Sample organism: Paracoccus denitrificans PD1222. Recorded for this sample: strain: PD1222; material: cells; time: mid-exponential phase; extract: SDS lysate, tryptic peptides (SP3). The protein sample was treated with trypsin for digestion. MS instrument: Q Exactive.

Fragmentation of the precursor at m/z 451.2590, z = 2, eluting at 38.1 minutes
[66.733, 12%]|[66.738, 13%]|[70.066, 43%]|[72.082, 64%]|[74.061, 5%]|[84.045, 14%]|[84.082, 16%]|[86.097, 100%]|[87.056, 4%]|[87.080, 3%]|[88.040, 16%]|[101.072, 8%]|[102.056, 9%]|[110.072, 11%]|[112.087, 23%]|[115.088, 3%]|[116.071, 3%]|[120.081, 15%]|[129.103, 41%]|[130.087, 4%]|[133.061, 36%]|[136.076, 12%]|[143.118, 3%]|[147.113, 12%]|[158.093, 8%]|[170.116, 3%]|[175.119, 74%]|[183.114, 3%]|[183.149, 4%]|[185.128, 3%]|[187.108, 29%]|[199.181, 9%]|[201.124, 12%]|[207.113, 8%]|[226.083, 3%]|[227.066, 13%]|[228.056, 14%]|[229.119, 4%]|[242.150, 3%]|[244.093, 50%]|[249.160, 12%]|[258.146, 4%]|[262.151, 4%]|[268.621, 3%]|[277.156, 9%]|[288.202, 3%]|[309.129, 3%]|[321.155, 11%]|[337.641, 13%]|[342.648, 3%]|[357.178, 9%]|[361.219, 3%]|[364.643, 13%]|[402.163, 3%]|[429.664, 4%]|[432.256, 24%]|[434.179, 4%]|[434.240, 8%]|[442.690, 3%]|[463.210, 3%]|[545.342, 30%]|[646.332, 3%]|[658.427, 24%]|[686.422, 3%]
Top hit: DQLLAVSR (prob. 99%)
Chemical formula: C38H68N12O13
Error: +0.6 ppm
Cleavages seen: 6 of 7
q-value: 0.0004
Source protein: DNA recombination protein RmuC homolog (Pden_4070, A1B9E2)
Location: 88-95
Organism: Paracoccus denitrificans
Precursor neutral mass: 900.503 Da
Fragment ions: 72.082 imm(V), 84.045 imm(Q-NH3), 86.097 imm(L/I), 88.040 a1, 101.072 imm(Q), 112.087 imm(R-NH3), 158.093 y1-NH3, 175.119 y1, 185.128 int LA, 187.108 int VS, 226.083 b2-H2O, 227.066 b2-NH3, 242.150 int QL, 244.093 b2, 258.146 int AVS, 262.151 y2, 357.178 b3, 361.219 y3, 432.256 y4, 545.342 y5, 658.427 y6